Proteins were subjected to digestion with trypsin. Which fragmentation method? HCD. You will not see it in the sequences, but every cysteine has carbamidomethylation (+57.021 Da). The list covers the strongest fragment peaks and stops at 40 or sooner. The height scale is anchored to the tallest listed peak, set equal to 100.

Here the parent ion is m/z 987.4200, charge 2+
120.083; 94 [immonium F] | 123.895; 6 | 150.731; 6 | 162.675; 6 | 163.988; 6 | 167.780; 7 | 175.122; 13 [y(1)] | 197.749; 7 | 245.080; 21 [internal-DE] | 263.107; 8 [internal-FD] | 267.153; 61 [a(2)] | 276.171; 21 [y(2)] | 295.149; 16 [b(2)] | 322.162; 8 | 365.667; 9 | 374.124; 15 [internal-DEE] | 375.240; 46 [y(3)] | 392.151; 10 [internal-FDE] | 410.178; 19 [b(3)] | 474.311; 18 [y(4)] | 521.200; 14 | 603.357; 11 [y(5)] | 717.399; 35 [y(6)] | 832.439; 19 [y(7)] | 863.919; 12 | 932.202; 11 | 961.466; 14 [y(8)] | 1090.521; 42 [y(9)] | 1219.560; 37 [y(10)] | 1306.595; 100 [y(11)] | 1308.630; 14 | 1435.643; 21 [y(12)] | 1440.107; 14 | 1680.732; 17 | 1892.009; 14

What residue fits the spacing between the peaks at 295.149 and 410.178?
Subtraction gives 115.029, which matches the residue mass of aspartate (D) (115.027).

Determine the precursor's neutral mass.
From (m/z − 1.00728) × 2 we get 1972.825 Da.

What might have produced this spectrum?
FFDEESEEEDNEVVTR, 99%